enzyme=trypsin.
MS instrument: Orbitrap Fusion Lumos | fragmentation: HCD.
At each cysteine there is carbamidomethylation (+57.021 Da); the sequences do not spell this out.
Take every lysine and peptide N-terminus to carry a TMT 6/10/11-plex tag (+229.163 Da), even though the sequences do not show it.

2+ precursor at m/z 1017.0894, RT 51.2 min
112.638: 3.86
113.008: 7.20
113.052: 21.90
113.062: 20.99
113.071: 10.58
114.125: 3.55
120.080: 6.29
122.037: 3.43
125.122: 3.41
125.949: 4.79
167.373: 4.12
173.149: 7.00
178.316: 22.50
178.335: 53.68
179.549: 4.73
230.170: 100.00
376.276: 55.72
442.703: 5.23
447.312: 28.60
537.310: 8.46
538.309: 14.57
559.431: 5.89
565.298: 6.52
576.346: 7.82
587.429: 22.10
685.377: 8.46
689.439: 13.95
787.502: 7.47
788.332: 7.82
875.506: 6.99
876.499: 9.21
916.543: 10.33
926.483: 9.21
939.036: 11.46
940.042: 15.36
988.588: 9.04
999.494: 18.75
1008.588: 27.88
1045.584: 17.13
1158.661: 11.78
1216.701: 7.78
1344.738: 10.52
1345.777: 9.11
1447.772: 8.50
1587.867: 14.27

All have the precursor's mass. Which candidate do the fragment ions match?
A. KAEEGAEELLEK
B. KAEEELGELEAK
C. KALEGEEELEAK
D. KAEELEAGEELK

Answer: B, KAEEELGELEAK.

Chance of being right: 99%
Peak annotations: whole tag 230.170, y1 376.276, y2 447.312, parent-NH3²⁺ 1008.588, b1 587.429, b5 1045.584, y4 689.439, b6 1158.661, b8 1344.738, b4 916.543, y7 988.588, y3 576.346, b3 787.502, y6 875.506, a1 559.431